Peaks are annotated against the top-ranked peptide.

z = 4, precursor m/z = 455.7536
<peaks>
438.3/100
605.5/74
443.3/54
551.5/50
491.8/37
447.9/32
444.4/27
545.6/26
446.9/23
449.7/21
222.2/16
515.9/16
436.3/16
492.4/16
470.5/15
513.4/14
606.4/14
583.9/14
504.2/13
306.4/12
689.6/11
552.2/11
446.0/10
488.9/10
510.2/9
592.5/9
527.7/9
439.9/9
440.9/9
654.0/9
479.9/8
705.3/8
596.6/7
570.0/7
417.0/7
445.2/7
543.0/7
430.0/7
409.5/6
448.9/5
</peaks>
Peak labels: 222.2 y4++ or b3-H2O, 306.4 y6++, 438.3 y12+++, 443.3 y4, 470.5 y13+++, 492.4 y9++, 504.2 y14+++, 543.0 y10++, 551.5 y16+++, 592.5 y11++, 605.5 b12++, 654.0 b13++, 689.6 b14++, 705.3 y13++
Assignment: APAATPQVTKDEPAPAKK
Match confidence: high
Mods: none; Elemental formula: C80H134N22O26; Theoretical neutral mass: 1818.9840 Da; Explained intensity: 52%; Bond coverage: 10 of 17; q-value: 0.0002; Protein: HTH La-type RNA-binding domain-containing protein (CHLRE_10g441200v5, A0A2K3DAI3); Residues: 18-35; Taxon: Chlamydomonas reinhardtii; Observed mass: 1818.985 Da

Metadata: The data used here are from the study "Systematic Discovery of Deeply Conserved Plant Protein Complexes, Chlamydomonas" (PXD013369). The sample comes from Chlamydomonas reinhardtii. Co-fractionation mass spectrometry (CF-MS) of Chlamydomonas reinhardtii native protein extracts, used to find conserved plant protein complexes. Whole-organism extract of strain UTEX 90 was separated by size exclusion and by ion exchange chromatography. An attempted nuclear extract of the cell-wall-less strain UTEX 2337 was separated by size exclusion. Each fraction was analysed by LC-MS/MS. Experimental condition: run type: fraction series; strain: UTEX 2337 (cell wall-less); material: whole cells; extract: nuclear extract (CelLytic PN kit); method: size exclusion fractionation (BioSep-SEC-s4000), Orbitrap Fusion; fraction: 27. The peptides result from digestion with trypsin. The fragment scans are low resolution (about ±0.5 m/z).